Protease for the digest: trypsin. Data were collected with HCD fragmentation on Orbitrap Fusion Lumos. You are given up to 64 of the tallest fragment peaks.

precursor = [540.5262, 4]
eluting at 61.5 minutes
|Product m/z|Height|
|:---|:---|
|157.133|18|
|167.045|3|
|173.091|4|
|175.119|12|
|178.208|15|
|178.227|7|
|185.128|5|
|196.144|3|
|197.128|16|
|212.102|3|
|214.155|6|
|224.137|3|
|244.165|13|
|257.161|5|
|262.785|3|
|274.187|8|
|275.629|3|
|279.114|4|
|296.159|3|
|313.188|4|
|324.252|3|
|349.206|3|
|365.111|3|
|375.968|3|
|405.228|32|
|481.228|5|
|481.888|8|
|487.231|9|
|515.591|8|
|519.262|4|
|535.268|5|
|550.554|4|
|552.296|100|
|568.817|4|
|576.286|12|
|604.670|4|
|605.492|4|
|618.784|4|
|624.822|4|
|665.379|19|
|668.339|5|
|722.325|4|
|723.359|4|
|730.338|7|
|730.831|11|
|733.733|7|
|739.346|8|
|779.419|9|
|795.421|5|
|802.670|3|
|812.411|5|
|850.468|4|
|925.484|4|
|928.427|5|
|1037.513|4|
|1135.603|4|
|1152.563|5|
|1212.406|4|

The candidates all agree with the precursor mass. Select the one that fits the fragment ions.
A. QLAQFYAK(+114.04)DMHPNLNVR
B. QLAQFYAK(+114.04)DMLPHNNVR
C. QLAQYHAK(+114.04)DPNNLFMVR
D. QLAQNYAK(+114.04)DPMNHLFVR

C = QLAQYHAK(+114.04)DPNNLFMVR.

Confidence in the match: 0.99
Ion assignments: 175.119 [y(1) +R], 274.187 [y(2) +V], 405.228 [y(3) +M], 552.296 [y(4) +F], 665.379 [y(5) +L], 779.419 [y(6) +N], 519.262 [y(12) 3+], 313.188 [b(3) +QLA], 812.411 [b(7)], 257.161 [y(2)-NH3], 535.268 [y(4)-NH3], 224.137 [b(2)-H2O], 296.159 [b(3)-NH3], 723.359 [b(6)-H2O], 1037.513 [b(8)-NH3], 576.286 [b(9)-H2O 2+], 739.346 [b(12)-NH3 2+], 214.155 [a(2)], 157.133 [internal LA-CO], 185.128 [internal LA], 212.102 [internal PN], 279.114 [internal FM]